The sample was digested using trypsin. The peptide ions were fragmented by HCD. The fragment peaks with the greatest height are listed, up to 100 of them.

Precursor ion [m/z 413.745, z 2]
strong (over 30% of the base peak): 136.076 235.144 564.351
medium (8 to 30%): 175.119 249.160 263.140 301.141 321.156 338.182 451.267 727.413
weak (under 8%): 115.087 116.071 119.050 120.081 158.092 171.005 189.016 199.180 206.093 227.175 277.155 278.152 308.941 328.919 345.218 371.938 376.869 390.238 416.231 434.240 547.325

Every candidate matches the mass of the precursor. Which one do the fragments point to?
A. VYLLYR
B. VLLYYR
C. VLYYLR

A (VYLLYR).

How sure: highly likely
Close rivals: VYLIYR - less likely
What each peak is for the first candidate: imm Y at 136.076, y1-NH3 at 158.092, y1 at 175.119, int. LL-CO at 199.180, int. LL at 227.175, a2 at 235.144, int. YL-CO at 249.160, b2 at 263.140, int. YL at 277.155, y2-NH3 at 321.156, y2 at 338.182, int. YLL at 390.238, y3-NH3 at 434.240, y3 at 451.267, y4-NH3 at 547.325, y4 at 564.351, y5 at 727.413